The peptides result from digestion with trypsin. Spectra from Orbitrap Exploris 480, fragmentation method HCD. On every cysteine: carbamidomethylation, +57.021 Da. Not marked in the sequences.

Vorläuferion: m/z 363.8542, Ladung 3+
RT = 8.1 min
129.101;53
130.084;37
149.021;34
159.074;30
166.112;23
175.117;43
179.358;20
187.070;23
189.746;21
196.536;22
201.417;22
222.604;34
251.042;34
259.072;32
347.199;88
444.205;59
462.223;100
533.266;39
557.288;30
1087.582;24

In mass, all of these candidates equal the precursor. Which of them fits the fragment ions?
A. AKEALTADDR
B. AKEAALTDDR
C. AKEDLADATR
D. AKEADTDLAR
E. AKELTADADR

C = AKEDLADATR.

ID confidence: 99%
Fragment annotation:
* 175.117 = y1
* 347.199 = y3
* 462.223 = y4
* 533.266 = y5
* 444.205 = b4
* 222.604 = b4^2
* 557.288 = b5
* 159.074 = AD-28 internal
* 187.070 = AD internal